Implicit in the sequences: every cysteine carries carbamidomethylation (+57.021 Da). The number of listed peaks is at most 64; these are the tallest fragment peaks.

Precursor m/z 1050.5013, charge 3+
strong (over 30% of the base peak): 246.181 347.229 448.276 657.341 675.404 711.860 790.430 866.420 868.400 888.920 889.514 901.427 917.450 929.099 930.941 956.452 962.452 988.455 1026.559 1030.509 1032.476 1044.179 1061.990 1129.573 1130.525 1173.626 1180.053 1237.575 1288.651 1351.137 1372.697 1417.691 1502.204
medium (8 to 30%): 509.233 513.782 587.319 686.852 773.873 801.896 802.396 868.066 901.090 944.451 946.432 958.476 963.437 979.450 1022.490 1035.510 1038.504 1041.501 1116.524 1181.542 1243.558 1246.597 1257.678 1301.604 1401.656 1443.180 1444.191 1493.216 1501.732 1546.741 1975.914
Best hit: GKWERPFEVKDTEEEDFHVDQVTTVK via the M+1 peak
Posterior probability: 0.90
Elemental formula: C140H210N36O47; Theoretical neutral mass: 3147.5149 Da; Protein's organism: Homo sapiens
What each peak is: y2 (246.181); y3 (347.229); y4 (448.276); y9^2 (513.782); y10^2 (587.319); b5 (657.341); y6 (675.404); b11^2 (686.852); y13^2 (773.873); y7 (790.430); b13^2 (801.896); b13^2 isotope (802.396); b14^2 (866.420); y15^2 (888.920); b15^2 (930.941); y16^2 (946.432); b16-H2O^2 (979.450); b16^2 (988.455); y9 (1026.559); b8 (1030.509); p-H2O^3 (1044.179); b17^2 (1061.990); b9 (1129.573); b18^2 (1130.525); y10 (1173.626); b19^2 (1180.053); b20^2 (1237.575); y21^2 (1246.597); b10 (1257.678); y11 (1288.651); b21^2 (1301.604); b22^2 (1351.137); b11 (1372.697); b23^2 (1401.656); y12 (1417.691); b24-H2O^2 (1443.180); y13 (1546.741); b16 (1975.914)

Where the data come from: The biological material was derived from Homo sapiens. Recorded for this sample: material: lung tissue; clinical group: adjacent non-malignant lung tissue; method: nanoLC-MS/MS, Q Exactive Plus, data-dependent, label-free. Proteins were subjected to digestion with trypsin. The technique used to fragment the peptides was HCD.